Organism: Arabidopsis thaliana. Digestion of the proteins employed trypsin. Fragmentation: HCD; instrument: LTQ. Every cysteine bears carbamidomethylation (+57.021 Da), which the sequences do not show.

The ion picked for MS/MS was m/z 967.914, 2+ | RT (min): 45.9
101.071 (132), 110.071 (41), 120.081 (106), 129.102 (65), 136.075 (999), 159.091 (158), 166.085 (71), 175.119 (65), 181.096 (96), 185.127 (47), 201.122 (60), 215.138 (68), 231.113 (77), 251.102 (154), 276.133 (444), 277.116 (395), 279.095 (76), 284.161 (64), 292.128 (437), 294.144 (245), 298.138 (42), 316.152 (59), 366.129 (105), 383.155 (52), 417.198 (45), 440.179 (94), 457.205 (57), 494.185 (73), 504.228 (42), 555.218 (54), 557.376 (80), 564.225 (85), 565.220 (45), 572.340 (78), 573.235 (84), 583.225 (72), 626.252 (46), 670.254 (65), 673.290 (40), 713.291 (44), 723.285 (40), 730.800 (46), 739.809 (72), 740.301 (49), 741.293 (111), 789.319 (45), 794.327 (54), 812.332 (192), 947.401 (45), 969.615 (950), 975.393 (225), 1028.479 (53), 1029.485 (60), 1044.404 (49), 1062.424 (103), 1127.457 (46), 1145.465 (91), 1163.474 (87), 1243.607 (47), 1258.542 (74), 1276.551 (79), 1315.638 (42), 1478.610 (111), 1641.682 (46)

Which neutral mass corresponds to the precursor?
1933.813 Da, i.e. (m/z − 1.00728) × 2.

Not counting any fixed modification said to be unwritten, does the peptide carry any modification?
No, nothing to report.

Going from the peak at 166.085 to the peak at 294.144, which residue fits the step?
Difference 128.059, in line with glutamine (Q) (residue mass 128.059).

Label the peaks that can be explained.
y1 = 166.085, y2 = 294.144, y3 = 457.205, b5 = 583.225, b6 = 670.254, b7 = 741.293, b8 = 812.332, b9 = 975.393, b10 = 1062.424, b11 = 1163.474, b12 = 1276.551, b14 = 1478.610, b14²⁺ = 739.809, b15 = 1641.682, y2-H2O = 276.133, y2-NH3 = 277.116, y3-NH3 = 440.179, b5-H2O = 565.220, b7-H2O = 723.285, b8-H2O = 794.327, b10-H2O = 1044.404, b11-H2O = 1145.465, b11-H2O²⁺ = 573.235, b12-H2O = 1258.542, b13-H2O²⁺ = 673.290, b14-H2O²⁺ = 730.800, a9 = 947.401, LS internal = 201.122, TL internal = 215.138, YS internal = 251.102, DY internal = 279.095, YQ internal = 292.128, LSD-H2O internal = 298.138, LSD internal = 316.152, SDY internal = 366.129, TLSD internal = 417.198, SDYQ internal = 494.185, imm. Q = 101.071, imm. H = 110.071, imm. F = 120.081, imm. Y = 136.075, imm. W = 159.091

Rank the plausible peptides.
WGDSHSAAYSTLSDYQF
Assignment confidence: very strong, 99%
Not ruled out: none

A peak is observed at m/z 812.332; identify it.
Peak m/z 812.332 -> b8: the first 8 residues (WGDSHSAA), charge 1+.

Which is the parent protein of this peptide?
Methylenetetrahydrofolate reductase (NADH) 1 (MTHFR1, Q9SE60), residues 354 to 370 (shared; other genes: 1).

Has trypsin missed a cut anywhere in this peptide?
None were missed.